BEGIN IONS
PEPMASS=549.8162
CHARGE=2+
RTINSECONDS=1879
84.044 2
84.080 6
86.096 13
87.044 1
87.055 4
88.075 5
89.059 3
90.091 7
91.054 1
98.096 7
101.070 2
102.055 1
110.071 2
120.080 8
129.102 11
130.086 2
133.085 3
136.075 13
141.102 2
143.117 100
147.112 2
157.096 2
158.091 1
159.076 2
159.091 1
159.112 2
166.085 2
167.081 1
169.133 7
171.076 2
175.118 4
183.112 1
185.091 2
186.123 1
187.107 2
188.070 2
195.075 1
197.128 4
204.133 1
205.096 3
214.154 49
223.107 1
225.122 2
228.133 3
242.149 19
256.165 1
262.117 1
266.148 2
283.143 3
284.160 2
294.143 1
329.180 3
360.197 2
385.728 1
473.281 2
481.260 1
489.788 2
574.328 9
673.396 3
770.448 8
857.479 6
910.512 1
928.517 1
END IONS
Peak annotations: 143.117 = a1, 214.154 = a2, 242.149 = b2, 86.096 = L/I immonium, 574.328 = y5, 770.448 = y7, 169.133 = int. PV-CO, 857.479 = y8, 197.128 = int. PV, 87.055 = N immonium, 175.118 = y1, 673.396 = y6, 329.180 = b3, 228.133 = int. LN, 473.281 = y4, 284.160 = int. SPV, 157.096 = int. SP-CO, 185.091 = int. SP, 159.076 = int. AS, 360.197 = y3, 266.148 = int. SPV-H2O, 167.081 = int. SP-H2O, 385.728 = y7²⁺, 910.512 = y9-H2O, 158.091 = y1-NH3, 928.517 = y9
Peptide call: (cam)-LASPVTLNAR
Match confidence: 85%
Chemical formula: C47H83N15O15
Matched intensity: 70%
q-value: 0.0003
Neutral mass: 1097.618 Da
Order not shown by the fragments: N8-A9

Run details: Sample conditions: genotype: wild type. The protein sample was treated with trypsin for digestion. The experiment used HCD for fragmentation.